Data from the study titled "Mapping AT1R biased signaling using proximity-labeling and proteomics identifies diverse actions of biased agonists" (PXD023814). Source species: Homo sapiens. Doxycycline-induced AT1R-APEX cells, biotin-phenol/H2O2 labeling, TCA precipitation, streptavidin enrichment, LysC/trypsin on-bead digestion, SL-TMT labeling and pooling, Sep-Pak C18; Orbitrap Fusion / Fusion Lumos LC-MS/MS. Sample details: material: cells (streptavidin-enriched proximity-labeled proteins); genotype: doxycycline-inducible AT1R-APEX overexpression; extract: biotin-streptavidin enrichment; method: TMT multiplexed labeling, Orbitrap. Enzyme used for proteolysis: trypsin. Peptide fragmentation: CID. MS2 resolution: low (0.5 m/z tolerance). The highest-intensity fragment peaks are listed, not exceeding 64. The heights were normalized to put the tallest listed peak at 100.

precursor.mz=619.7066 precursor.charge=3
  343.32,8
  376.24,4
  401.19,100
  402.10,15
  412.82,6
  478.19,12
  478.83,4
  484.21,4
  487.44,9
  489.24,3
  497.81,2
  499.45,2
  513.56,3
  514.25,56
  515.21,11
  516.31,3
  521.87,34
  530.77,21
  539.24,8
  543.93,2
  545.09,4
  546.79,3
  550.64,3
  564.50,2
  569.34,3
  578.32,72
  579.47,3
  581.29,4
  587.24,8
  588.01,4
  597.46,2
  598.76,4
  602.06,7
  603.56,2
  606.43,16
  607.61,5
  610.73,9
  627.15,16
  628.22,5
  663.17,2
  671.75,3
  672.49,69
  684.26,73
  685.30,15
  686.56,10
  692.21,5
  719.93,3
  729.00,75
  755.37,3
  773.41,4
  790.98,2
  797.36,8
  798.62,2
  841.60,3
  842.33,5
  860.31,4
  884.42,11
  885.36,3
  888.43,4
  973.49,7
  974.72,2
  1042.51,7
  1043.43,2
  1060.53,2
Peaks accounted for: y3 +PER = 401.19, y4 +L = 514.25, y5 +L = 627.15, y6 +G = 684.26, y7 +L = 797.36, y8 +S = 884.42, b3 +[TMT6plex]-LPV = 539.24, b5 +FS = 773.41, b7 +SL = 973.49, b7++ = 487.44, b8 +S = 1060.53, b8++ = 530.77, b9++ +L = 587.24, b11++ +GL = 672.49, b12++ +L = 729.00, b5-H2O = 755.37, b7-H2O++ = 478.19, b8-H2O = 1042.51, b8-H2O++ = 521.87, b9-H2O++ = 578.32, y3 13C = 402.10, y4 13C = 515.21, y5 13C = 628.22, y6 13C = 685.30, y8 13C = 885.36, b8-H2O 13C = 1043.43
Putative peptide: [TMT6plex]-LPVFSSLSLGLLPER, probability 99%
Modifications: a TMT 6/10/11-plex tag on the N-terminus
Formula: C84[13C]4H146N19[15N]O23
Calculated mass: 1856.0974 Da
Error: +0.3 ppm
Matched intensity: 80%
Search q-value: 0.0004
Protein match: Protein FAM171A1 (FAM171A1, Q5VUB5)
Residues: 107-121
Observed mass: 1856.098 Da
Residues whose order the peaks leave open: L1-V3, F4-S5, S6-L7, P13-R15